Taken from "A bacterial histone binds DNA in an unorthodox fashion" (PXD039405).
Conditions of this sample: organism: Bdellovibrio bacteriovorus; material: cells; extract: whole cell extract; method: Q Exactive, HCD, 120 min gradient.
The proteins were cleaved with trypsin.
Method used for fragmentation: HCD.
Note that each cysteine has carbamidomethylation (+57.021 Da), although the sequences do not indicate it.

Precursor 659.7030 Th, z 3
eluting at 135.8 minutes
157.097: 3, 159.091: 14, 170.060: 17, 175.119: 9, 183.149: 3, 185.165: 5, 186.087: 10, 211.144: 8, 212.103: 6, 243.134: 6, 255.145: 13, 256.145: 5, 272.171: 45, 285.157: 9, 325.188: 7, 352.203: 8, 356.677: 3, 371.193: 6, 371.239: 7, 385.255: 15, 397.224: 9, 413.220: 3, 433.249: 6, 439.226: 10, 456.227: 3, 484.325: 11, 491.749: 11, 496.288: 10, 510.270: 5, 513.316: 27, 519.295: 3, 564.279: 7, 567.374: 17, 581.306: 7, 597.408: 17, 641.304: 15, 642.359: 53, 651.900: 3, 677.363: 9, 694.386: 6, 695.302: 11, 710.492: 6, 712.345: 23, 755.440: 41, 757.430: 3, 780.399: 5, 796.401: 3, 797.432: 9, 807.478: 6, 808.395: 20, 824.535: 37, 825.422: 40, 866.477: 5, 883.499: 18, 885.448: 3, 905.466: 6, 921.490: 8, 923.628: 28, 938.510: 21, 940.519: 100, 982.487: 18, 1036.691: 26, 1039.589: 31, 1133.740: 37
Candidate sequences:
1. MPNLNAALIVGQLEQLPR (secure, 99%)
Formula: C87H149N25O25S
Precursor mass error: -0.3 ppm
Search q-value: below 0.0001
Source protein: GDP-perosamine synthase (Bd1679, Q6MMF4)
Residues: 261-278
Taxon: Bdellovibrio bacteriovorus
Residues whose order the peaks leave open: M1-L4, N5-A6
Peak annotations:
157.10,internal VG
175.12,y1
183.15,internal LP-CO
186.09,internal NA
211.14,internal LP
212.10,internal PN
243.13,internal LE
255.15,y2-NH3
272.17,y2
285.16,internal VGQ
325.19,internal PNL
371.19,internal QLE
385.26,y3
433.25,y7-H2O++
439.23,internal PNLN
456.23,b4
496.29,y4-NH3
510.27,internal PNLNA
513.32,y4
581.31,internal PNLNAA
641.30,b6
642.36,y5
712.35,b7
755.44,y6
797.43,a8
808.40,b8-NH3
825.42,b8
866.48,y7-NH3
883.50,y7
921.49,b9-NH3
938.51,b9
940.52,y8
1039.59,y9